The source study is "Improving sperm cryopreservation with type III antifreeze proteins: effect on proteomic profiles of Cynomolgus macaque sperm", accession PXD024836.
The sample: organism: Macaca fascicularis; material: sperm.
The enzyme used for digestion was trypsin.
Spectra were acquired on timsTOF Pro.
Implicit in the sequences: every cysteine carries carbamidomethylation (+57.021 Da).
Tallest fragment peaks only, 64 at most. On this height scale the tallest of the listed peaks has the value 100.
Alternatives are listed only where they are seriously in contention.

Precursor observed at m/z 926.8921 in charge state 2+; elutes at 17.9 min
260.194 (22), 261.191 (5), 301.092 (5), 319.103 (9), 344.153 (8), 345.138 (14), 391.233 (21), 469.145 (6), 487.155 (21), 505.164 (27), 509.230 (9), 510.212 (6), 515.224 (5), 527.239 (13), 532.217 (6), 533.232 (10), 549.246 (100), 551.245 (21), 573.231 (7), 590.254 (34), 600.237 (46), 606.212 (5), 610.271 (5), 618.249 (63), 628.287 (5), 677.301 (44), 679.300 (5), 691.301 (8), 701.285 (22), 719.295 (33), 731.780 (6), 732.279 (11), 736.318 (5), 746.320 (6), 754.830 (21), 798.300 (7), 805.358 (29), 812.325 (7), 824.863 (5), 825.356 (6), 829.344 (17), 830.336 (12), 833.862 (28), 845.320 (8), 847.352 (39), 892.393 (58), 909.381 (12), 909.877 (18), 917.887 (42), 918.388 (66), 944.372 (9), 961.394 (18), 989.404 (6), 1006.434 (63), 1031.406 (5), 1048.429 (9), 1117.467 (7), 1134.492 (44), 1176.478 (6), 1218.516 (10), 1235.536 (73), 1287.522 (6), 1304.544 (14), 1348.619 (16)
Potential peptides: no peptide assigned
Measured neutral mass: 1851.770 Da